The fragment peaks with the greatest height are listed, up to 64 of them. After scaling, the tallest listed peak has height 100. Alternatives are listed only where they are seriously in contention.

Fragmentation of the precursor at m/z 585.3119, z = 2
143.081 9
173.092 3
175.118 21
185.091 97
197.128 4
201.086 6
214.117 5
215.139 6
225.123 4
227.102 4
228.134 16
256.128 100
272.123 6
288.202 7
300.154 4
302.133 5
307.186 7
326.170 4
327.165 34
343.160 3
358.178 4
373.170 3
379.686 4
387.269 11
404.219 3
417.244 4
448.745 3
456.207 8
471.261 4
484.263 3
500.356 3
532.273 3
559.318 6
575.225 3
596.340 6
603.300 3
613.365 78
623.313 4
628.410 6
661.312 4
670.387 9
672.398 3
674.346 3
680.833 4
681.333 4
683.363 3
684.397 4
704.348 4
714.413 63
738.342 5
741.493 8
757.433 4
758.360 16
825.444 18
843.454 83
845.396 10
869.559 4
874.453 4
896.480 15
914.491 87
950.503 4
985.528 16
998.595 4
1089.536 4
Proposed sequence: [Acetyl]-AAAAETPEVLR - 99%
Modified residues: acetylation on the N-terminus
Chemical formula: C50H84N14O18
Matched intensity: 81%
Bonds covered: 8 of 10
Annotated peaks: y1 (175.118), y2 (288.202), y3 (387.269), y5 (613.365), y5++ (307.186), y6 (714.413), y7 (843.454), y8 (914.491), y9 (985.528), b2 (185.091), b3 (256.128), b4 (327.165), b5 (456.207), y5-NH3 (596.340), y7-H2O (825.444), y8-H2O (896.480), y8-H2O++ (448.745), y9-H2O++ (484.263), a3 (228.134), internal AA (143.081), internal AE-CO (173.092), internal AE (201.086), internal AAA (214.117), internal PE (227.102), internal AAE (272.123), internal AET (302.133), internal PEV (326.170), internal AAAE (343.160), internal AAET (373.170)

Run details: Sample: Homo sapiens. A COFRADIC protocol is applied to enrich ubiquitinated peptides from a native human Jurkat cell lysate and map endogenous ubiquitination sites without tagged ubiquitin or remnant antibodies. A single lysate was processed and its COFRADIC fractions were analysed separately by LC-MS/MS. Recorded for this sample: run type: fraction series; strain: Jurkat; material: cell lysate; extract: ubiquitinated peptides (COFRADIC enrichment); method: Q Exactive. For these spectra the fragmentation method was HCD.